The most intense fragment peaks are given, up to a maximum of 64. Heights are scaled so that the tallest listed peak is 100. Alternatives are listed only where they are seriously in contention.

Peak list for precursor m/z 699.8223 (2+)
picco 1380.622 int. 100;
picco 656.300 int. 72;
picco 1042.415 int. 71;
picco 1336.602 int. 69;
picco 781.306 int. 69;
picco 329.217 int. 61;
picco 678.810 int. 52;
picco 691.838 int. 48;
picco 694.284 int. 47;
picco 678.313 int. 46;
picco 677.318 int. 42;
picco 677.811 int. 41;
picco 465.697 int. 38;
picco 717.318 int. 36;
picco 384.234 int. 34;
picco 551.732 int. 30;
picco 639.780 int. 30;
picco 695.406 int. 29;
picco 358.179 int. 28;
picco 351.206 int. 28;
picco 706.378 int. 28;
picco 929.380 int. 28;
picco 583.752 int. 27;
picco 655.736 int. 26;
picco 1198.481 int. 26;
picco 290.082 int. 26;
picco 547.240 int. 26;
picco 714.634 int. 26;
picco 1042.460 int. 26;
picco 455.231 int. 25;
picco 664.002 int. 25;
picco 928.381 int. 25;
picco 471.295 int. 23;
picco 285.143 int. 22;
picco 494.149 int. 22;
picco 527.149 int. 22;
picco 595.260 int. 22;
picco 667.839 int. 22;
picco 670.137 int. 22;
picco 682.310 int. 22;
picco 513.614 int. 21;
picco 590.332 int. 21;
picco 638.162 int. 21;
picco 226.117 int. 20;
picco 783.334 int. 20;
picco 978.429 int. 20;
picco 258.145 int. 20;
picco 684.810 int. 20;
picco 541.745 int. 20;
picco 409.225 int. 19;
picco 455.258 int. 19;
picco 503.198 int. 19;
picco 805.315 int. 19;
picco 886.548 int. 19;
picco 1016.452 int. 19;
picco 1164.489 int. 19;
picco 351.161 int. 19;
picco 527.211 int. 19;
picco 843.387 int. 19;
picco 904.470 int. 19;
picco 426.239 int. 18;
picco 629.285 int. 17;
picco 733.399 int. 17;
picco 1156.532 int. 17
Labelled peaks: b3 at 258.145 | y6 at 694.284 | y7-CH4SO at 717.318 | y7 at 781.306 | y8 at 928.381 | y8 M+1 at 929.380 | y9-CH4SO at 978.429 | y9 at 1042.415
Call: LSGVNFSGAEM[Oxidation]DR
Assignment confidence: 0.90
PTMs: oxidation on M11; Formula: C57H91N17O22S; Error: +3.9 ppm; Matched intensity: 16%; Protein match: Pentapeptide repeat protein (CCNA_01967, A0A0H3C9J2); Location: 123-135

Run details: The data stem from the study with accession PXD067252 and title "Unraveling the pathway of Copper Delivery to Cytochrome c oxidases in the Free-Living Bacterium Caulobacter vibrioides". Sample source (organism): Caulobacter vibrioides NA1000. Conditions of this sample: strain: NA1000; material: whole cells. Cleaved with trypsin. For these measurements the instrument was timsTOF Pro.